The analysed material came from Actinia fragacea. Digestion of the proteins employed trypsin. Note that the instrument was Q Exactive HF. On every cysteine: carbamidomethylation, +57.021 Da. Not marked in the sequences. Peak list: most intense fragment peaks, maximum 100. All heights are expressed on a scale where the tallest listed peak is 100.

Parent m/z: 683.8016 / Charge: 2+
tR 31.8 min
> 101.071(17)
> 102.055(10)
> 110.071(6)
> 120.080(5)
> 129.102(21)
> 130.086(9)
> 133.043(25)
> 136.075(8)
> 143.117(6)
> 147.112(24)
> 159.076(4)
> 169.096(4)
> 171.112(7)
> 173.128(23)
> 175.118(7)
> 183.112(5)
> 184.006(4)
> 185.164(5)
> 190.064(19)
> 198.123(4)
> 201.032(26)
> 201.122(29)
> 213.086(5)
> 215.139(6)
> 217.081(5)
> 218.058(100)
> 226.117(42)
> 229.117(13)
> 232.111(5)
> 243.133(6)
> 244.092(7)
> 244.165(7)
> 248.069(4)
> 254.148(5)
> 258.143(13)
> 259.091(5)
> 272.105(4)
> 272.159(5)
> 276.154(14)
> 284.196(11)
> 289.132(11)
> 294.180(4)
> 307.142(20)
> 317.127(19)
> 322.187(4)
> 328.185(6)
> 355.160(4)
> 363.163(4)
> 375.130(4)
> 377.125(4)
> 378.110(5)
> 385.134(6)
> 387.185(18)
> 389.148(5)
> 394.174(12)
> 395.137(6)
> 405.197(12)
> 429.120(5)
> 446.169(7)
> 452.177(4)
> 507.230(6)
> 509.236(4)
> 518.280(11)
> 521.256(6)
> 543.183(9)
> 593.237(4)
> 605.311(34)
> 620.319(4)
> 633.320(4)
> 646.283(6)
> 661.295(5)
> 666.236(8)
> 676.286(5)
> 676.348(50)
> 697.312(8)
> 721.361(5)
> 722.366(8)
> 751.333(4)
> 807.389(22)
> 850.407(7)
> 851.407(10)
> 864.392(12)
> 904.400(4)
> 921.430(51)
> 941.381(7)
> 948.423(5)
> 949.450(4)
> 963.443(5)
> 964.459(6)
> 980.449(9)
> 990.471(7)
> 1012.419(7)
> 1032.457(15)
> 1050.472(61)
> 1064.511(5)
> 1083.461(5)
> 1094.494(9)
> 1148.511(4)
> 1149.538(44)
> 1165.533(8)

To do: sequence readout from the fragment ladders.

The neutral mass of the precursor (m/z 683.8016, 2+) is 1365.589 Da.

y ions, from the C-terminus, starting at water plus a proton (19.018):
y1 147.112: +128.094 = K
y2 276.154: +129.042 = E
y3 405.197: +129.043 = E
y4 518.280: +113.083 = L/I
y5 605.311: +87.031 = S
y6 676.348: +71.037 = A
y7 807.389: +131.041 = M
y8 921.430: +114.041 = N
y9 1050.472: +129.042 = E
y10 1149.538: +99.066 = V
From the final y ion to the full peptide (MH+): 217.06 = a gap that may be C(+57.02) + G (this step gives no order)

b-ion ladder, read starting at the N-terminus, from a single proton (1.007):
b2 218.058: +217.051 = a gap that may be C(+57.02) + G (this step gives no order)
b3 317.127: +99.069 = V
b4 446.169: +129.042 = E

Sequence with mass gaps: [217.051 Da]VENMASLEEK. I and L are not distinguished.

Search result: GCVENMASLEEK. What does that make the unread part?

217.051 Da is GC[+57.0215], whose residues add up to 217.052.
The whole peptide comes to 1365.590 Da, against 1365.589 measured.

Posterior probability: 99%
Assignments: {"immonium E": 102.055, "y1-H2O": 129.102, "y1-NH3": 130.086, "immonium C(cam)": 133.043, "y1": 147.112, "internal-AS": 159.076, "internal-SL-CO": 173.128, "internal-SL-H2O": 183.112, "a2": 190.064, "internal-SL": 201.122, "internal-LE-CO": 215.139, "b2": 218.058, "internal-VE": 229.117, "internal-LE": 243.133, "internal-EN": 244.092, "internal-ASL-H2O": 254.148, "y2-H2O": 258.143, "internal-EE": 259.091, "internal-ASL": 272.159, "y2": 276.154, "a3": 289.132, "b3": 317.127, "internal-ENM": 375.130, "y3-H2O": 387.185, "internal-CVE": 389.148, "y3": 405.197, "b4": 446.169, "y4": 518.280, "b5-NH3": 543.183, "y5": 605.311, "y11-H2O++": 646.283, "y6": 676.348, "y7": 807.389, "y8-NH3": 904.400, "y8": 921.430, "y9-H2O": 1032.457, "y9": 1050.472, "y10": 1149.538}